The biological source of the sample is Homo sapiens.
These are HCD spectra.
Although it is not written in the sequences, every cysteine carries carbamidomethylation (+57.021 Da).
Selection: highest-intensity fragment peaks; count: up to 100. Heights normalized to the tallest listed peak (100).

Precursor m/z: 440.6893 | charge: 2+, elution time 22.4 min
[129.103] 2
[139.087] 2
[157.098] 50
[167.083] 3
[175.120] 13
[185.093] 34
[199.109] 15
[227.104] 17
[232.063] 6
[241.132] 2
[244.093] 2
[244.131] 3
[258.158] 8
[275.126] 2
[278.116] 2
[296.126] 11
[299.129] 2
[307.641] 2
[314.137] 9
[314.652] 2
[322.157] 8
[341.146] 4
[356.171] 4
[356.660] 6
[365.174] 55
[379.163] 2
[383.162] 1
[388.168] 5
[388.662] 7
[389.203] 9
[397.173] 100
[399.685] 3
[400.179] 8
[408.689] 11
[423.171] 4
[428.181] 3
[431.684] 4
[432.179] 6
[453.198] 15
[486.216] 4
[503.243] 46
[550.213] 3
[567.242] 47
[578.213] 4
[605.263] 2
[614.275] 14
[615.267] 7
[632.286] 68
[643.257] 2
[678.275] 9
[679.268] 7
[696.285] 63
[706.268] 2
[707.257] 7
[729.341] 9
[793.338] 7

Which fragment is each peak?
  175.120 y1 +R
  322.157 y2 +M[Oxidation]
  453.198 y3 +M
  567.242 y4 +N
  696.285 y5 +E
  793.338 y6 +P
  397.173 y6^2+
  185.093 b2 +SP
  314.137 b3 +E
  428.181 b4 +N
  258.158 y2-CH4SO
  503.243 y4-CH4SO
  550.213 y4-NH3
  632.286 y5-CH4SO
  678.275 y5-H2O
  729.341 y6-CH4SO
  365.174 y6-CH4SO^2+
  388.168 y6-H2O^2+
  388.662 y6-NH3^2+
  167.083 b2-H2O
  296.126 b3-H2O
  157.098 a2
  408.689 parent-CH4SO^2+
  431.684 parent-H2O^2+
  432.179 parent-NH3^2+
  199.109 PE-CO internal
  227.104 PE internal
  244.093 EN internal
  341.146 PEN internal

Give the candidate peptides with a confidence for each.
SPENMM[Oxidation]R, confident, 98%

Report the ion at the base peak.
Assignment for m/z 397.173: y6^2+, i.e. the last 6 residues (PENMMR), charge 2+.

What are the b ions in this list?
b2, b3 and b4.

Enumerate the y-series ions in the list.
y1, y2, y3, y4, y5 and y6.

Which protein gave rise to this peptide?
Coiled-coil domain-containing protein 6 (CCDC6, Q16204), residues 254 to 260.